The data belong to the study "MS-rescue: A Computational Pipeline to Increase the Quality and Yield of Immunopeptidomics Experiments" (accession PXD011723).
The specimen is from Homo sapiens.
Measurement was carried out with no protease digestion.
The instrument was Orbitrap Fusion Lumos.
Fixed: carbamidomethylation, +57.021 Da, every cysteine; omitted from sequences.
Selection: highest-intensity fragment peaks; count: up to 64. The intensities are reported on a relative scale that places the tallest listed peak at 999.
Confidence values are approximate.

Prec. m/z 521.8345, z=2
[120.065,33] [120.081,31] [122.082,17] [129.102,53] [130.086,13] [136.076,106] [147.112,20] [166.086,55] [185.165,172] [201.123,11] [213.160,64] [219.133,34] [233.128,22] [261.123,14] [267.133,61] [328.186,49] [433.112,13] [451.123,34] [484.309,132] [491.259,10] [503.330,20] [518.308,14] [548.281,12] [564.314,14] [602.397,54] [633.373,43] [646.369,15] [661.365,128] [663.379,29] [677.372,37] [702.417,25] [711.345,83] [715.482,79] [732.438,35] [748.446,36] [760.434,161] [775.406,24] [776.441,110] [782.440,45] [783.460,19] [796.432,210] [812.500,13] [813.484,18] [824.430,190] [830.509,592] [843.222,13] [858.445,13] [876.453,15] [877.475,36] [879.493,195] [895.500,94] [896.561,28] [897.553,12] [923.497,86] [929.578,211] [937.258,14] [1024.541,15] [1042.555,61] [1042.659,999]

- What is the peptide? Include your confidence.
  LVDIVRSLK (98%)

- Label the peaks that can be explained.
  147.112: y1, 503.330: y4, 602.397: y5, 715.482: y6, 830.509: y7, 929.578: y8, 213.160: b2, 328.186: b3, 896.561: b8, 129.102: y1-18, 130.086: y1-17, 812.500: y7-18, 813.484: y7-17, 185.165: a2, 1042.659: parent

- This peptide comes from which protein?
  Fatty acid desaturase 3 (FADS3, Q9Y5Q0), residues 424 to 432.

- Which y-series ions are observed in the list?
  y1, y4, y5, y6, y7 and y8.

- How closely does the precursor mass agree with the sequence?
  The m/z should be 521.8346 in theory, so the error is -0.2 ppm.

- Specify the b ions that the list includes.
  b2, b3 and b8.